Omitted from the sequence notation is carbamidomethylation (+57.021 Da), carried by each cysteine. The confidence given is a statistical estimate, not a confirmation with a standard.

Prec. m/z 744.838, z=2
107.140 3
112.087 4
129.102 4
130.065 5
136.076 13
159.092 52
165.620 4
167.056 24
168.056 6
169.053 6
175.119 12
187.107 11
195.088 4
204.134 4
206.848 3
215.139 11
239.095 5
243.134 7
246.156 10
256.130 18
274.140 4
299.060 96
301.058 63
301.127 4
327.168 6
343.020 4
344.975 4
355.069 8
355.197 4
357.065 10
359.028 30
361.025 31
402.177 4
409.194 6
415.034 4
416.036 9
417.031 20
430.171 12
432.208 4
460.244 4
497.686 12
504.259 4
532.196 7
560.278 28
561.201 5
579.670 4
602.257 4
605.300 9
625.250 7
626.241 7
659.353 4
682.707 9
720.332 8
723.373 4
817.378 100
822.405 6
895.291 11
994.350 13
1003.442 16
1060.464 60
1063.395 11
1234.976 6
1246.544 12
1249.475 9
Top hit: ELWGGEPDTTNNR - 99%
Mods: none | Matched intensity: 35% | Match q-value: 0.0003
Peaks accounted for: 112.09 (immonium R-NH3), 159.09 (immonium W), 175.12 (y(1)), 215.14 (a(2)), 243.13 (b(2)), 301.13 (internal WGG), 409.19 (y(7)²⁺), 430.17 (internal WGGE), 605.30 (y(5)), 720.33 (y(6)), 817.38 (y(7)), 1003.44 (y(9)), 1060.46 (y(10)), 1246.54 (y(11))

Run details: The material is from Pseudomonas aeruginosa BWHPSA046. The sample: strain: PAO1; material: total cell lysate; extract: streptavidin enrichment of desthiobiotin-clicked proteins. Digested with trypsin. Measured on Q Exactive Plus. Fragment m/z values are singly charged equivalents where a charge could be assigned, and as recorded otherwise.